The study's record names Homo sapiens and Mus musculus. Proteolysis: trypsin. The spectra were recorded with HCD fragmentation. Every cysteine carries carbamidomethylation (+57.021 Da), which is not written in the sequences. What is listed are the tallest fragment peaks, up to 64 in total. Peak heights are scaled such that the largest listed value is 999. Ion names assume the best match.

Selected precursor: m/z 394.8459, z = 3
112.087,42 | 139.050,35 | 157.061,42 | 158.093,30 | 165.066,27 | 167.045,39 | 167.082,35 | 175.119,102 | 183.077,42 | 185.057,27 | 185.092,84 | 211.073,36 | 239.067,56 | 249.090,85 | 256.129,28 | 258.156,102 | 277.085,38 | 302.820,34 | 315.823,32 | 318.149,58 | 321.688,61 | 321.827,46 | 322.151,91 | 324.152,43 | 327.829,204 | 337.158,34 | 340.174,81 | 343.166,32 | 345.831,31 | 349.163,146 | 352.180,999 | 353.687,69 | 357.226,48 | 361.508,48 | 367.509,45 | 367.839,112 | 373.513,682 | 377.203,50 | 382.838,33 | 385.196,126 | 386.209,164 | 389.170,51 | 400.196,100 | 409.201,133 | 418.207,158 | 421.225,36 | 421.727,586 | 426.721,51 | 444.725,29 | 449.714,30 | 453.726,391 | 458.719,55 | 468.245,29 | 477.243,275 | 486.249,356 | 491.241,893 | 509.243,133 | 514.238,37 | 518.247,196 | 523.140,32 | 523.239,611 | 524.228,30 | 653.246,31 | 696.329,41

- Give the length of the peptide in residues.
  Its length is 9 residues.

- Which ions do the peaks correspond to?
  175.119  y1 +R
322.151  y2 +M[Oxidation]
421.225  y3 +V
353.687  y5^2+ +RE
418.207  y6^2+ +E
453.726  y7^2+ +A
302.820  y7^3+
518.247  y8^2+ +E
277.085  b2 +M[Oxidation]E
158.093  y1-17
258.156  y2-64
357.226  y3-64
321.688  y5-64^2+
386.209  y6-64^2+
409.201  y6-18^2+
421.727  y7-64^2+
444.725  y7-18^2+
486.249  y8-64^2+
509.243  y8-18^2+
249.090  a2
373.513  p-64^3+
389.170  p-17^3+
112.087  immonium R-17

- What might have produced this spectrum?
  #1 M[Oxidation]EAEREVM[Oxidation]R | 0.99